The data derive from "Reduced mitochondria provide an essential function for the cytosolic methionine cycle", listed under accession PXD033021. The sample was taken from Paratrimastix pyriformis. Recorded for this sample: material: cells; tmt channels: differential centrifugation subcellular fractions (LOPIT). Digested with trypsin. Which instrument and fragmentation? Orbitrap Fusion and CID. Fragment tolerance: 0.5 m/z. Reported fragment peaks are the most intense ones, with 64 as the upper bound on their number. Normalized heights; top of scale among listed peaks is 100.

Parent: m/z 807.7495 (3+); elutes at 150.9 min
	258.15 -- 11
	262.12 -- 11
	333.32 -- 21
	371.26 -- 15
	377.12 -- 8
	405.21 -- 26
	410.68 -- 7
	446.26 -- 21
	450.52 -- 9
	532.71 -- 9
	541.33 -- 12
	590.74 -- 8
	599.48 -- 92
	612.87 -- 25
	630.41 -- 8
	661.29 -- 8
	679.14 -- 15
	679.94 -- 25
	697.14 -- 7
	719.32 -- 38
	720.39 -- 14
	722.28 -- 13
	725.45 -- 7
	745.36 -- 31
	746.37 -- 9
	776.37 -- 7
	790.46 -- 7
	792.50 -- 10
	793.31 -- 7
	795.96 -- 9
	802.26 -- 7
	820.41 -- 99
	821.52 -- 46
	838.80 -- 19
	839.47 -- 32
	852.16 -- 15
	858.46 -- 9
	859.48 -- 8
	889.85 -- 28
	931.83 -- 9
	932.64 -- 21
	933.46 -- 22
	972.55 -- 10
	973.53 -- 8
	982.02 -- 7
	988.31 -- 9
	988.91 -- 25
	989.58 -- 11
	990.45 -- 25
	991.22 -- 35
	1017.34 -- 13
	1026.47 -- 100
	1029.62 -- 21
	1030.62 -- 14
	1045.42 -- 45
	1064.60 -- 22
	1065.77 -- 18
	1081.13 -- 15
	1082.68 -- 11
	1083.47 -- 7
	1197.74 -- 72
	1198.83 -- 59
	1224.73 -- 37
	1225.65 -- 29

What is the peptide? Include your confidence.
[TMT6plex]-VC[Carbamidomethyl]MVTPFC[Carbamidomethyl]PAGNLDALIASR (prob. 99%)

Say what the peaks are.
mz,ion
262.12,y2
333.32,y3
446.26,y4
541.33,y5-H2O
599.48,y12++
630.41,y6
697.14,b10++
719.32,b4
720.39,b4 13C
725.45,b11++
745.36,y7
746.37,y7 13C
792.50,a5 or y15-H2O++
820.41,b5
821.52,b5 13C
852.16,y16++
858.46,y8
972.55,y9
973.53,y9 13C
988.91,b16++
1029.62,y10
1030.62,y10 13C
1045.42,b17++
1064.60,b7
1065.77,b7 13C
1197.74,y12
1198.83,y12 13C
1224.73,b8
1225.65,b8 13C

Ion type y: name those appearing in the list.
y2, y3, y4, y6, y7, y8, y9, y10, y12 and y16.

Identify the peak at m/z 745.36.
Peak at m/z 745.36, assigned y7: the last 7 residues (DALIASR), charge 1+.

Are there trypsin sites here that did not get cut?
Count: 0.